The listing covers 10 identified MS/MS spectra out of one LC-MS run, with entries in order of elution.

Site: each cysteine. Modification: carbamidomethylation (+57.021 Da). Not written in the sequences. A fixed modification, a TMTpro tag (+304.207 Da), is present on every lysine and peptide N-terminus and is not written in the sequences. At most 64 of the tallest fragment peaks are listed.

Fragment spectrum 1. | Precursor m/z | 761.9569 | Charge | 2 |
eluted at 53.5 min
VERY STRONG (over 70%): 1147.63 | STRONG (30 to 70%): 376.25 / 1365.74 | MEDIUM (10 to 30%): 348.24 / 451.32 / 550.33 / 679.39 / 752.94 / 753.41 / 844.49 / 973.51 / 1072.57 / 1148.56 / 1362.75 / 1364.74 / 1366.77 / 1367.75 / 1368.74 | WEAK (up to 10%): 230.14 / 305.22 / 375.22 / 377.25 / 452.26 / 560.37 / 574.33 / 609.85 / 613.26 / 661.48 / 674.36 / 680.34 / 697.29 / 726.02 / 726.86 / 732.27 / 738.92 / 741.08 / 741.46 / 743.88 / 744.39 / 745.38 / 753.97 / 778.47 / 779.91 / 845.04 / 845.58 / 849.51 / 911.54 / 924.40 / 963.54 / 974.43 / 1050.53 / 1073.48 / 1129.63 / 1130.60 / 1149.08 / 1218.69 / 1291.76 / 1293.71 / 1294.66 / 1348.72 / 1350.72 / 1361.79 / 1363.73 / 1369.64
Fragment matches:
451.32 → y_1 +K
550.33 → y_2 +V
679.39 → y_3 +E
778.47 → y_4 +V
849.51 → y_5 +A
963.54 → y_6 +N
1147.63 → y_8 +PS
574.33 → y_8²⁺
376.25 → b_1 +A
560.37 → b_3 +PS
674.36 → b_4 +N
745.38 → b_5 +A
844.49 → b_6 +V
973.51 → b_7 +E
1072.57 → b_8 +V
661.48 → y_3-H2O
1129.63 → y_8-H2O
1130.60 → y_8-NH3
348.24 → a_1
752.94 → parent-H2O²⁺
377.25 → b_1+i
452.26 → y_1+i
680.34 → y_3+i
974.43 → b_7+i
1073.48 → b_8+i
1148.56 → y_8+i
Peptide call: APSNAVEVK
Estimated confidence: almost certain, 99%
Alternative assignments: nothing close
Cleavages seen: 7 of 8; Species: Streptomyces formicae

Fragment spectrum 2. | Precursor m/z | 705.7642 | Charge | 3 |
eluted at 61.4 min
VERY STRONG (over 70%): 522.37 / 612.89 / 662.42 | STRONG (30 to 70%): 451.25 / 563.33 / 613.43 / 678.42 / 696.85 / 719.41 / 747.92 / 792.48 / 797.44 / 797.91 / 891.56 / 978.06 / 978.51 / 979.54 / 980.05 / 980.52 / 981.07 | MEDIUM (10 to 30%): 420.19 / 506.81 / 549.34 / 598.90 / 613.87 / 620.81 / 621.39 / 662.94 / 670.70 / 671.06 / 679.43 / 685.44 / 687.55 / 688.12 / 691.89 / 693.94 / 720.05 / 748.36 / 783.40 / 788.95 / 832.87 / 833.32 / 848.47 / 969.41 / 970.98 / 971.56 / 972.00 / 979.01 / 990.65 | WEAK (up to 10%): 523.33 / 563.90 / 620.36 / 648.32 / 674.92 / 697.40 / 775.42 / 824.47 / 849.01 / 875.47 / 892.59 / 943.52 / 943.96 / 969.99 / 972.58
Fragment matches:
451.25 → y_1 +K
522.37 → y_2 +A
621.39 → y_3 +V
678.42 → y_4 +G
792.48 → y_5 +N
891.56 → y_6 +V
990.65 → y_7 +V
848.47 → y_10²⁺ +KCI
420.19 → b_1 +D
506.81 → b_3²⁺ +KC
563.33 → b_4²⁺ +I
612.89 → b_5²⁺ +V
662.42 → b_6²⁺ +V
719.41 → b_7²⁺ +N
747.92 → b_8²⁺ +G
797.44 → b_9²⁺ +V
523.33 → y_2+i
892.59 → y_6+i
Peptide call: DKCIVVNGVAK
Estimated confidence: almost certain, 99%
Alternative assignments: nothing close
Cleavages seen: 9 of 10

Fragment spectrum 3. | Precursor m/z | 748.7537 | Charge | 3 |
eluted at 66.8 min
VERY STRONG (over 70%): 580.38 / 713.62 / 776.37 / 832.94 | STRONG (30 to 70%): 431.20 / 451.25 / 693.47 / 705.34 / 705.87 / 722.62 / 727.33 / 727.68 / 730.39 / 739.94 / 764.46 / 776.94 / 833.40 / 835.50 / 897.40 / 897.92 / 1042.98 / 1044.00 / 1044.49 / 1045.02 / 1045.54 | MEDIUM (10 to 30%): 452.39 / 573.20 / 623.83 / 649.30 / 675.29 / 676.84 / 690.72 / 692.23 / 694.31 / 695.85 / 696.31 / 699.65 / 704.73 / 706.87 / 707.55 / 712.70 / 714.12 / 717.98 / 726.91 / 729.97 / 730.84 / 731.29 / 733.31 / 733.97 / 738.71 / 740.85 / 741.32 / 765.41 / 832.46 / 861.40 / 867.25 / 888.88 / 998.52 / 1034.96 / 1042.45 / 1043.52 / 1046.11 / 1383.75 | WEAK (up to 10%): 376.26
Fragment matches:
451.25 → y_1 +K
580.38 → y_2 +E
693.47 → y_3 +L
764.46 → y_4 +A
835.50 → y_5 +A
998.52 → y_6 +Y
1383.75 → y_11
692.23 → y_11²⁺
861.40 → b_5
431.20 → b_5²⁺
573.20 → b_9²⁺
623.83 → b_10²⁺ +T
705.34 → b_11²⁺ +Y
776.37 → b_13²⁺ +AA
832.94 → b_14²⁺ +L
897.40 → b_15²⁺ +E
696.31 → b_11-H2O²⁺
452.39 → y_1+i
694.31 → y_3+i
765.41 → y_4+i
Peptide call: GRDLDGAGVTYAALEK
Estimated confidence: almost certain, 99%
Alternative assignments: nothing close
Cleavages seen: 8 of 15; Species: Streptomyces formicae

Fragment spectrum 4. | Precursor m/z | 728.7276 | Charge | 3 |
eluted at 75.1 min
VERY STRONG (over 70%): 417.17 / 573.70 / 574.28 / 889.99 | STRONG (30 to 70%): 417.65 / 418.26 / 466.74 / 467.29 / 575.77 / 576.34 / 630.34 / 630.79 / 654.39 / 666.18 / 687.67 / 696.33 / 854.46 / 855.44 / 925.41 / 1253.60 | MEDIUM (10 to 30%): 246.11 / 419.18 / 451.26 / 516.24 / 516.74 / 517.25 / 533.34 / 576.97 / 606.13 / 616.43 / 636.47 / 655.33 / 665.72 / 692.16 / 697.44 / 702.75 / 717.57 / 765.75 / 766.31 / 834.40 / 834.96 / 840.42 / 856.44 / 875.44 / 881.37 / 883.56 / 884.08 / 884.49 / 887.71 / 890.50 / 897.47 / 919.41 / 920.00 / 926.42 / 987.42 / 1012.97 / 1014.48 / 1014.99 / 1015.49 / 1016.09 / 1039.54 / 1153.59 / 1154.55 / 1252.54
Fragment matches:
246.11 → y_2 +AR
418.26 → y_4 +AT
654.39 → y_6 +HV
854.46 → y_8 +EA
925.41 → y_9 +A
1153.59 → y_11 +DL
1252.54 → y_12 +V
451.26 → y_13³⁺ +V
696.33 → b_3 +DYI
417.17 → b_4²⁺ +H
466.74 → b_5²⁺ +V
516.24 → b_6²⁺ +V
574.28 → b_7²⁺ +D
630.79 → b_8²⁺ +L
666.18 → b_9²⁺ +A
834.40 → b_12²⁺ +EAH
884.08 → b_13²⁺ +V
919.41 → b_14²⁺ +A
419.18 → y_4+i
697.44 → b_3+i
926.42 → y_9+i
Peptide call: DYIHVVDLAEAHVATAR
Estimated confidence: almost certain, 99%
Alternative assignments: nothing close
Cleavages seen: 12 of 16; Species: Streptomyces formicae

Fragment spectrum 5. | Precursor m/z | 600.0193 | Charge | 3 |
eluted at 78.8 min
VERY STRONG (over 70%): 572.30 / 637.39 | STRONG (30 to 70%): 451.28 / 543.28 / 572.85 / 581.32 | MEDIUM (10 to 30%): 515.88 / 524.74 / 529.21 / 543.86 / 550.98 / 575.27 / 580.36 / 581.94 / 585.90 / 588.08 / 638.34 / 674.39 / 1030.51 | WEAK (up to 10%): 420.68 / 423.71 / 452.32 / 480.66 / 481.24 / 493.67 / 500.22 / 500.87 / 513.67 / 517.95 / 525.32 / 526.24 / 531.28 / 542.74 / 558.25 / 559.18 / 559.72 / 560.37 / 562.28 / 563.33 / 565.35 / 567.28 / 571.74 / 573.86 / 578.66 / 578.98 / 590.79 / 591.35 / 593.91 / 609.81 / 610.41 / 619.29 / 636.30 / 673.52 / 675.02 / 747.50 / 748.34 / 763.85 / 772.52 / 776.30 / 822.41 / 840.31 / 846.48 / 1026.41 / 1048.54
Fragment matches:
451.28 → y_1 +K
580.36 → y_2 +E
637.39 → y_3 +G
590.79 → y_8²⁺
747.50 → b_4
846.48 → b_5 +V
1048.54 → b_7 +DS
524.74 → b_7²⁺
581.32 → b_8²⁺ +I
674.39 → b_10²⁺ +GE
619.29 → y_3-H2O
1030.51 → b_7-H2O
515.88 → b_7-H2O²⁺
572.30 → b_8-H2O²⁺
452.32 → y_1+i
638.34 → y_3+i
Peptide call: SLLEVDSIGEK
Estimated confidence: almost certain, 99%
Alternative assignments: nothing close
Cleavages seen: 7 of 10; Species: Streptomyces formicae

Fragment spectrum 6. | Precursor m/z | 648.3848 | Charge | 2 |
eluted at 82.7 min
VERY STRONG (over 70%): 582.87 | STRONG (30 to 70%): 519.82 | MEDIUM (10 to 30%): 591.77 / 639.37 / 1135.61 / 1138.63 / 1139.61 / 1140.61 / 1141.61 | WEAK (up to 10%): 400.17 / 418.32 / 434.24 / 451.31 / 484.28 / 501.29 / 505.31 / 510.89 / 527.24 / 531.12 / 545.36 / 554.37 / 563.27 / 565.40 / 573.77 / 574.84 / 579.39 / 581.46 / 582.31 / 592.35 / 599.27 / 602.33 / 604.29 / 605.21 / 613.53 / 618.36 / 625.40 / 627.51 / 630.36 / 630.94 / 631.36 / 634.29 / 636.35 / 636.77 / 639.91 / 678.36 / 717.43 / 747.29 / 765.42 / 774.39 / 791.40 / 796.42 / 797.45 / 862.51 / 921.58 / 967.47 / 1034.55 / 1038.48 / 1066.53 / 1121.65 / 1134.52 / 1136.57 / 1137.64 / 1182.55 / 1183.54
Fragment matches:
579.39 → y_5
678.36 → y_6 +V
791.40 → y_7 +I
862.51 → y_8 +A
434.24 → b_1 +E
618.36 → b_3 +AI
717.43 → b_4 +V
921.58 → b_6 +GF
1034.55 → b_7 +L
1121.65 → b_8 +S
639.37 → parent-H2O²⁺
Peptide call: EAIVGFLSR
Estimated confidence: highly likely, 90%
Alternative assignments: nothing close
Cleavages seen: 7 of 8; Species: Streptomyces formicae

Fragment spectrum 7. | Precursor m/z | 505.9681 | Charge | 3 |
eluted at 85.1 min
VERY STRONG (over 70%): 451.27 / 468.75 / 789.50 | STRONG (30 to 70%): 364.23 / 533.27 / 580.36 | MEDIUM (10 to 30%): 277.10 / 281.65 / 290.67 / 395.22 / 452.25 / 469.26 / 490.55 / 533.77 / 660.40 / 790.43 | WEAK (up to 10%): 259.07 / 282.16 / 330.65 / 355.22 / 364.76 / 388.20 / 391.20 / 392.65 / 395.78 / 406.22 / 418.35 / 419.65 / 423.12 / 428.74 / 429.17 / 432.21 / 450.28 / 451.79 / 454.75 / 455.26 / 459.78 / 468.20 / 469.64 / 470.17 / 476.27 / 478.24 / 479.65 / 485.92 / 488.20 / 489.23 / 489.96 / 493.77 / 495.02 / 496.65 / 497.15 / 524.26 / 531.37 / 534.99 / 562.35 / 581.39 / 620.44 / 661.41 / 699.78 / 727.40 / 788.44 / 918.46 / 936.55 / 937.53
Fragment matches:
451.27 → y_1 +K
580.36 → y_2 +E
290.67 → y_2²⁺
727.40 → y_3 +F
364.23 → y_3²⁺
428.74 → y_4²⁺ +E
418.35 → b_1 +L
531.37 → b_2 +L
660.40 → b_3 +E
789.50 → b_4 +E
395.22 → b_4²⁺
936.55 → b_5 +F
468.75 → b_5²⁺
533.27 → b_6²⁺ +E
562.35 → y_2-H2O
581.39 → y_2+i
661.41 → b_3+i
790.43 → b_4+i
937.53 → b_5+i
Peptide call: LLEEFEK
Estimated confidence: almost certain, 99%
Alternative assignments: nothing close
Cleavages seen: 6 of 6; Species: Streptomyces formicae

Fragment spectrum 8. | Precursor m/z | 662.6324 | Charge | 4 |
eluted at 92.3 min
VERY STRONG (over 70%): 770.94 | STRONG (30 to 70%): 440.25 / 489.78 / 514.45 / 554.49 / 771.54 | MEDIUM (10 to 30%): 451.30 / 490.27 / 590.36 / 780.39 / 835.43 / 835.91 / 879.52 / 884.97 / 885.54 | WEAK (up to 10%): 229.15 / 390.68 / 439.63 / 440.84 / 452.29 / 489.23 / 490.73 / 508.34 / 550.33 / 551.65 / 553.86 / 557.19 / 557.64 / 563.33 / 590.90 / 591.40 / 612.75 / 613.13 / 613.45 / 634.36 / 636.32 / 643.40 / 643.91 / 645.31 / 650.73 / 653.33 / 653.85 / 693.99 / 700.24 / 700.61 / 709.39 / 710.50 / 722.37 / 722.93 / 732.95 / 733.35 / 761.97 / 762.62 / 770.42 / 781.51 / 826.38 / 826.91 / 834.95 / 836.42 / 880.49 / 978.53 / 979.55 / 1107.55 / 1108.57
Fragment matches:
451.30 → y_1 +K
550.33 → y_2 +V
643.40 → y_9²⁺
693.99 → y_10²⁺ +T
722.37 → y_11²⁺ +G
770.94 → y_12²⁺ +P
514.45 → y_12³⁺
835.43 → y_13²⁺ +E
884.97 → y_14²⁺ +V
590.36 → y_14³⁺
709.39 → b_4
780.39 → b_5 +A
879.52 → b_6 +V
440.25 → b_6²⁺
978.53 → b_7 +V
489.78 → b_7²⁺
1107.55 → b_8 +E
554.49 → b_8²⁺
452.29 → y_1+i
781.51 → b_5+i
880.49 → b_6+i
979.55 → b_7+i
1108.57 → b_8+i
Peptide call: AAFDAVVEPGTPVLHAFAVK
Estimated confidence: almost certain, 99%
Alternative assignments: nothing close
Cleavages seen: 10 of 19; Species: Streptomyces formicae

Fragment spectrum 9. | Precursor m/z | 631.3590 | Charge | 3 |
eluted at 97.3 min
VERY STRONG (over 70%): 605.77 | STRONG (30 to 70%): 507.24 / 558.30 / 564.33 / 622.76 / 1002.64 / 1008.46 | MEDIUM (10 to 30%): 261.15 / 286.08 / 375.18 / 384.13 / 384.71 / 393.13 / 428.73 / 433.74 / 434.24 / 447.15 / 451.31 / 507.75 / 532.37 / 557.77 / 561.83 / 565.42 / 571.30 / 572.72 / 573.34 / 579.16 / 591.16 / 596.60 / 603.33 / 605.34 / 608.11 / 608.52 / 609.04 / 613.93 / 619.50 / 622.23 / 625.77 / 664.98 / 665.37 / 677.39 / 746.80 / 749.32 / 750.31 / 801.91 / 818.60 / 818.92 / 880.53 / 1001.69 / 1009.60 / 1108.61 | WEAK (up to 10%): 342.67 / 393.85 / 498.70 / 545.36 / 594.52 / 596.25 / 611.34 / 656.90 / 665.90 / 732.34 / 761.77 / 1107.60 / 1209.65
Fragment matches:
564.33 → y_4
677.39 → y_5 +L
375.18 → y_6²⁺ +A
1008.46 → y_8 +EM
1107.60 → y_9 +V
605.34 → y_10²⁺ +T
434.24 → b_1 +E
571.30 → b_2 +H
342.67 → b_3²⁺ +L
507.24 → b_6²⁺ +TVE
572.72 → b_7²⁺ +M
608.52 → b_8²⁺ +A
664.98 → b_9²⁺ +L
565.42 → y_4+i
1009.60 → y_8+i
Peptide call: EHLTVEMALYLLR
Estimated confidence: almost certain, 99%
Alternative assignments: nothing close
Cleavages seen: 9 of 12

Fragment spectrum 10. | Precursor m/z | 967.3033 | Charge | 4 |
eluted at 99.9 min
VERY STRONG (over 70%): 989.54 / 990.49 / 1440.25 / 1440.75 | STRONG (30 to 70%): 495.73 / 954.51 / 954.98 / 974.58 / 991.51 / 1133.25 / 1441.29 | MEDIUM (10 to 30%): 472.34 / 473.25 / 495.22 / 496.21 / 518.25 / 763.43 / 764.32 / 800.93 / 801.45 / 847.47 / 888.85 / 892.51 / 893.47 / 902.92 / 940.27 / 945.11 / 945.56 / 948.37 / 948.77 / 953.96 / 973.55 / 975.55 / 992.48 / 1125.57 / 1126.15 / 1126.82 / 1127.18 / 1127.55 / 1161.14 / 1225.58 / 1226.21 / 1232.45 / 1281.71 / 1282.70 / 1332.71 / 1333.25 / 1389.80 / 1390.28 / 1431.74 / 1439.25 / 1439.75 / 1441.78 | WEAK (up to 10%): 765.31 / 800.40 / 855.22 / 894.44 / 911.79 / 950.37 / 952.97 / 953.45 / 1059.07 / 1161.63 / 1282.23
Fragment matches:
472.34 → y_4
892.51 → y_8
989.54 → y_9 +P
495.73 → y_9²⁺
763.43 → b_4
973.55 → b_6 +PL
954.51 → b_12²⁺
1439.25 → b_21²⁺
764.32 → b_4+i
893.47 → y_8+i
Peptide call: TTQQPLPPKPPIDLLAELTNTPPPPETPVR
Estimated confidence: highly likely, 90%
Alternative assignments: nothing close
Cleavages seen: 6 of 29; Species: Streptomyces formicae

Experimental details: Derived from Streptomyces formicae. Proteins were digested with trypsin. MS/MS on Orbitrap Eclipse, fragmentation by CID. Fragments were measured at unit resolution, so match them within 0.5 m/z.